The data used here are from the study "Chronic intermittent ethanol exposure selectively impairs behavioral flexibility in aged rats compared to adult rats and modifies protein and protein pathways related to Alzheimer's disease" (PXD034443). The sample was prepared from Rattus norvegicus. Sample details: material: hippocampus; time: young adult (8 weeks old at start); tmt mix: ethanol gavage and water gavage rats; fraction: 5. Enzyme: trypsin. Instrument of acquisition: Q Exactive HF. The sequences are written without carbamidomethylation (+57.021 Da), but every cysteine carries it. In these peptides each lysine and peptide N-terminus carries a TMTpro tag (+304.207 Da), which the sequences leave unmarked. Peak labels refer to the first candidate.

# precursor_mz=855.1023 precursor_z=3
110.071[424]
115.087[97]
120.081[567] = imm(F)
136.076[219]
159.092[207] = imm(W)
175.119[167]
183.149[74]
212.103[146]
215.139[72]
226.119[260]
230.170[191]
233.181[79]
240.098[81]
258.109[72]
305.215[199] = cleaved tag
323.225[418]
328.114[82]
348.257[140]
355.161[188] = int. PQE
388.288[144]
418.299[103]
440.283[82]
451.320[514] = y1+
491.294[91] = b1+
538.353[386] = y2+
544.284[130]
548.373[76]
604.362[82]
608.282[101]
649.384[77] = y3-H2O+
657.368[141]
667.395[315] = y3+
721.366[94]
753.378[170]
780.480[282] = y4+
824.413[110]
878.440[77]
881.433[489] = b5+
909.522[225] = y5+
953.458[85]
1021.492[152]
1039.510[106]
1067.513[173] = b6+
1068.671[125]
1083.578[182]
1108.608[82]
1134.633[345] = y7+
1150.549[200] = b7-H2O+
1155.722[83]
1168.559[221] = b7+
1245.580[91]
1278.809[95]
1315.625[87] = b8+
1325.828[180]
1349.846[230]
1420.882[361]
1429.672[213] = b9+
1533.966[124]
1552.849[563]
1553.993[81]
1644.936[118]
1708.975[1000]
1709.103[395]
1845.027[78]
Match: WTSSDWTFNPQELESK
Certainty: almost certain
Modifications: only the fixed ones | Molecular formula: C104[13C]14H173N23[15N]4O36 | Cleavages seen: 11 of 15 | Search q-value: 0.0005 | Protein match: Kynurenine--oxoglutarate transaminase 3 (Kyat3, Q58FK9) | Residues: 188-203